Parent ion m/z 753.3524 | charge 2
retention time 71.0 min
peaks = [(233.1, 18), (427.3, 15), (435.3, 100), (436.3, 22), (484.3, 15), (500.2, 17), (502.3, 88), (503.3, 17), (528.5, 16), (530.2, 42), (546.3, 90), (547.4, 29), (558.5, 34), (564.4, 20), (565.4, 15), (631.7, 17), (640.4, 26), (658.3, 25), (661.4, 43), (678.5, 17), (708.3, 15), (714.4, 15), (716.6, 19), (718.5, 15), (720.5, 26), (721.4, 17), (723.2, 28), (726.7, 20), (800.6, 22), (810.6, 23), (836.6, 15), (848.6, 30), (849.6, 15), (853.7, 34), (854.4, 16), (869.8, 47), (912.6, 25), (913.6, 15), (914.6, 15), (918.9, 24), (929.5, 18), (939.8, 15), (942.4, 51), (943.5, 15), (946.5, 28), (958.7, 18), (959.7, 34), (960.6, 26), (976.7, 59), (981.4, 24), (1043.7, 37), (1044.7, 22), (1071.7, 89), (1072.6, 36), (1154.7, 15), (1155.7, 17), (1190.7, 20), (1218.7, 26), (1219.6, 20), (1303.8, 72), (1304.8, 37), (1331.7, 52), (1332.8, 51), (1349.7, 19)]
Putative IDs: {"GSFSEQGINEFLR + a sodium ion in place of a proton (+21.982 Da) (site open)": "90%"}
Protein: Protein disulfide-isomerase A6 (PDIA6, A0A6P3YI89)
Location: 374-386
Precursor neutral mass: 1504.690 Da
Marked peaks: {"435.3": "y3", "436.3": "y3 isotope", "530.2": "b5", "564.4": "y4", "640.4": "b6-H2O", "658.3": "b6", "678.5": "y5", "848.6": "y7", "849.6": "y7 isotope", "942.4": "b9", "943.5": "b9 isotope", "958.7": "y8-H2O", "976.7": "y8", "1071.7": "b10", "1072.6": "b10 isotope", "1218.7": "b11", "1219.6": "b11 isotope", "1331.7": "b12", "1332.8": "b12 isotope"}

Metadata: Taxon: Ovis aries. Conditions of this sample: strain: Ile-de-France; material: granulosa cells from preovulatory follicles; fraction: gel band 3. Digestion enzyme: trypsin. Data acquired on LTQ Orbitrap Velos. The fragment scans are low resolution (about ±0.5 m/z).